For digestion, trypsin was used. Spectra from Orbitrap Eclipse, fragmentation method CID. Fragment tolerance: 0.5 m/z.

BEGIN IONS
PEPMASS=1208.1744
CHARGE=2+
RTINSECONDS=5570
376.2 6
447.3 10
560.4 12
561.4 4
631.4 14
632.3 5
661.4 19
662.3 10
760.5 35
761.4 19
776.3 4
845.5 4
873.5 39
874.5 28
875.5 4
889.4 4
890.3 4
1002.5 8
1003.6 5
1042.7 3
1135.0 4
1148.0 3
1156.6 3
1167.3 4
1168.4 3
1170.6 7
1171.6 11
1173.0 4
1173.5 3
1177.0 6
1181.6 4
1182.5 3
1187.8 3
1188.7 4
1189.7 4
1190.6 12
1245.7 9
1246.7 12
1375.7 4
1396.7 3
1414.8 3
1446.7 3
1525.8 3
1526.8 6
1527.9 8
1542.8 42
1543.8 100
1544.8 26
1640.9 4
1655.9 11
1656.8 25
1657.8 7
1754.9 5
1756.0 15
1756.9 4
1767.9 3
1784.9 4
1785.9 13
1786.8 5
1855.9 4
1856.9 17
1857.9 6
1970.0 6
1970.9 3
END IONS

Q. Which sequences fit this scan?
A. [TMTpro]-AALAELPAEGSVILDAGSTVAR (very strong)

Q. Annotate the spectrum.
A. 661.4 = y7 | 776.3 = y8 | 889.4 = y9 | 1002.5 = y10 | 1188.7 = y12 | 1245.7 = y13 | 1542.8 = y16 | 1655.9 = y17 | 1784.9 = y18 | 1855.9 = y19 | 376.2 = b1 | 447.3 = b2 | 560.4 = b3 | 631.4 = b4 | 760.5 = b5 | 873.5 = b6 | 1526.8 = b13 | 1754.9 = b15 | 1970.0 = b18 | 1171.6 = y12-NH3 | 1525.8 = y16-NH3 | 1767.9 = y18-NH3 | 1396.7 = b12-NH3 | 845.5 = a6 | 561.4 = b3 isotope | 632.3 = b4 isotope | 662.3 = y7 isotope | 761.4 = b5 isotope | 874.5 = b6 isotope | 1003.6 = y10 isotope | 1970.9 = b18 isotope